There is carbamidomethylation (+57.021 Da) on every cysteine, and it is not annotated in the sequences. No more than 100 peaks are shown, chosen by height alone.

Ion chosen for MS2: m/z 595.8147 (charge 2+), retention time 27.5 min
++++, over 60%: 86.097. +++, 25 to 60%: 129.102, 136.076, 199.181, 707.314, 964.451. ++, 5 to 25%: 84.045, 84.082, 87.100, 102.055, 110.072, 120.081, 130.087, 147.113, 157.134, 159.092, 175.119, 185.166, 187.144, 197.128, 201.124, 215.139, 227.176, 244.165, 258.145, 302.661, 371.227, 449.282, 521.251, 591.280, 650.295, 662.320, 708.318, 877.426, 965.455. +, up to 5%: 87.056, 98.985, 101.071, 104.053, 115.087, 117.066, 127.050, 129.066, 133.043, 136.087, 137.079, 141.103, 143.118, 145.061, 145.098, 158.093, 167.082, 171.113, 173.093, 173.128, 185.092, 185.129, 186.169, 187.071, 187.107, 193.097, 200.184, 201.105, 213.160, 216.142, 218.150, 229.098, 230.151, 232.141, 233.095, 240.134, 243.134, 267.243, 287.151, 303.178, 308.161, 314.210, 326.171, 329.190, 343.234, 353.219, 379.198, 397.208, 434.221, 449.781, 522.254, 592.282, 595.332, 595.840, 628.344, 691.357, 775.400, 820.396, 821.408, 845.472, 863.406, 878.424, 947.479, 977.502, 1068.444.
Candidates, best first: {"LLSGIGESMAGR": "99%"}
Calculated mass: 1189.6125 Da
Mass error: +2.0 ppm
Explained intensity: 54%
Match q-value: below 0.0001
Protein match: Adenylyltransferase and sulfurtransferase MOCS3 homolog (EmuJ_000253400, A0A087W2D5)
Location: 264-275
Protein's organism: Echinococcus multilocularis
Measured neutral mass: 1189.615 Da
Ion assignments: y1 (175.119), y2 (232.141), y3 (303.178), y4 (434.221), y5 (521.251), y6 (650.295), y7 (707.314), y8 (820.396), y9 (877.426), y10 (964.451), b2 (227.176), b3 (314.210), b4 (371.227), y1-NH3 (158.093), b4-H2O (353.219), a2 (199.181), a4 (343.234), int(AG-CO) (101.071), int(SG-CO) (117.066), int(SG-H2O) (127.050), int(AG) (129.066), int(GI-CO) (143.118), int(SG) (145.061), int(GI) (171.113), int(LS-CO) (173.128), int(GE) (187.071), int(LS) (201.124), int(LSG-H2O) (240.134), int(LSG) (258.145), imm E-H2O (84.045), imm L/I (86.097), imm E (102.055), imm M (104.053), imm L/I isotope (87.100), a2 isotope (200.184), y5 isotope (522.254), y7 isotope (708.318), y9 isotope (878.424), y10 isotope (965.455)

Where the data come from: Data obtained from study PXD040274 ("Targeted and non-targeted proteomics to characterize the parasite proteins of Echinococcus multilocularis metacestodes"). The sample material stems from Echinococcus multilocularis. Recorded for this sample: material: metacestode vesicle tissue; method: nanoLC C18, Q Exactive, data-dependent label-free. The protease used was trypsin. Fragmented using HCD.